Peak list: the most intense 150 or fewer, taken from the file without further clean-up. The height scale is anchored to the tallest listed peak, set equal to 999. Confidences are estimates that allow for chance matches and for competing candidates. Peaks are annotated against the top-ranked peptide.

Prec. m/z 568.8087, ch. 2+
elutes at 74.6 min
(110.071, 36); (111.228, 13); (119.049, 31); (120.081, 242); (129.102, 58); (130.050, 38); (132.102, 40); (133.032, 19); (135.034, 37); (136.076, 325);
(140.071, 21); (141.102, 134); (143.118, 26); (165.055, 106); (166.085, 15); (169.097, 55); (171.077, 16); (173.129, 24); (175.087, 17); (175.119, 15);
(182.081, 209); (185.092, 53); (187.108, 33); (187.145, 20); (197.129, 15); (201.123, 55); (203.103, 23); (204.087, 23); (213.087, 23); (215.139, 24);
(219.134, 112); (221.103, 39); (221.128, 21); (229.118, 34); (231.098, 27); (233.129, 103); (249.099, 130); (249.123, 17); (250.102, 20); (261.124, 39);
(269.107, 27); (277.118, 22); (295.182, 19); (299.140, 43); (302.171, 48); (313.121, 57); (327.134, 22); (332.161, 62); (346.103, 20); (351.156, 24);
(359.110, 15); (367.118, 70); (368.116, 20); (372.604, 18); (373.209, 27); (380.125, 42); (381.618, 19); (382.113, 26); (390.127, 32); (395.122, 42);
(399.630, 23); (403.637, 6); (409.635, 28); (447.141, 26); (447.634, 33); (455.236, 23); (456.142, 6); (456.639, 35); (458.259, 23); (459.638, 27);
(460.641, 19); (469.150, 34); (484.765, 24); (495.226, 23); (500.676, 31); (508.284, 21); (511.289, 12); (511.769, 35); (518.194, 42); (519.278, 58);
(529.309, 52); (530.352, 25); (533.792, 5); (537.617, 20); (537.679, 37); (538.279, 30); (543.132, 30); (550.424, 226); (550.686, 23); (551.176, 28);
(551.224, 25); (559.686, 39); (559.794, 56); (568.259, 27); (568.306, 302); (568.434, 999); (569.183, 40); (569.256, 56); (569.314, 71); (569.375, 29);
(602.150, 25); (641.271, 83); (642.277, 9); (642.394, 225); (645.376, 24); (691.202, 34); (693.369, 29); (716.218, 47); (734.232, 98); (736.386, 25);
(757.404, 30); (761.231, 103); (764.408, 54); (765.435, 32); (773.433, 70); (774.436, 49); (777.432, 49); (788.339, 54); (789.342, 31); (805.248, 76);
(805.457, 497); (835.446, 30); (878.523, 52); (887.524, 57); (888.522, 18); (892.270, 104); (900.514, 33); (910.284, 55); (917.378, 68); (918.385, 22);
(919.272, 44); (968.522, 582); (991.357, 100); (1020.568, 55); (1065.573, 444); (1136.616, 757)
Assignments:
302.171 y3+ +PSV
373.209 y4+ +A
529.309 y5+ +R
642.394 y6+ +L
805.457 y7+ +Y
968.522 y8+ +Y
484.765 y8++
1065.573 y9+ +P
169.097 b2+ +AP
332.161 b3+ +Y
495.226 b4+ +Y
764.408 b6+ +LR
835.446 b7+ +A
187.108 y2-H2O+
141.102 a2+
1136.616 p+
693.369 internal PYYLR
136.076 Imm-Y
Potential peptides: {"APYYLRAPSV": "almost certain"}
Chemical formula: C54H81N13O14 | Theoretical neutral mass: 1135.6026 Da | Precursor mass error: +0.2 ppm | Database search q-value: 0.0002 | Species: Homo sapiens | Precursor neutral mass: 1135.603 Da | Stretches of unproven order: P8-V10

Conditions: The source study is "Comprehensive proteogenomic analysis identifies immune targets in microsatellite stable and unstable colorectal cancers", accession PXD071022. The specimen is from Homo sapiens. Sample details: material: primary tumor tissue (colon); clinical group: colorectal adenocarcinoma; extract: HLA class I peptides (W6/32 immunoprecipitation). The experiment did not involve protease digestion of the sample. The mass spectrometer used for acquisition was Orbitrap Ascend.